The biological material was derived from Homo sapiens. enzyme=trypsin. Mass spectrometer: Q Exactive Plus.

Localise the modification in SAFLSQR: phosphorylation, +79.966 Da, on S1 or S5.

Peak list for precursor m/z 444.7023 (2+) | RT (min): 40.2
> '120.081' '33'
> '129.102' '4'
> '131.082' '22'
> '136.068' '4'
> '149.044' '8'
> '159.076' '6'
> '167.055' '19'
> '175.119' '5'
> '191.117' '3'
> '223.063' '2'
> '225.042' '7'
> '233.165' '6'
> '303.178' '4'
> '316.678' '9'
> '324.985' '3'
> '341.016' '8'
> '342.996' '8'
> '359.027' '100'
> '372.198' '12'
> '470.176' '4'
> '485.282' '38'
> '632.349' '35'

Compatible with b2+ at 159.076 and y3+ at 470.176: S5. Not compatible: S1. It sits on S5: SAFLS(+79.97)QR.

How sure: 99%
Labelled peaks: immonium F = 120.081, a2+ = 131.082, b2+ = 159.076, y1+ = 175.119, y2+ = 303.178, y5-H3PO4++ = 316.678, y3-H3PO4+ = 372.198, y3+ = 470.176, y4-H3PO4+ = 485.282, y5-H3PO4+ = 632.349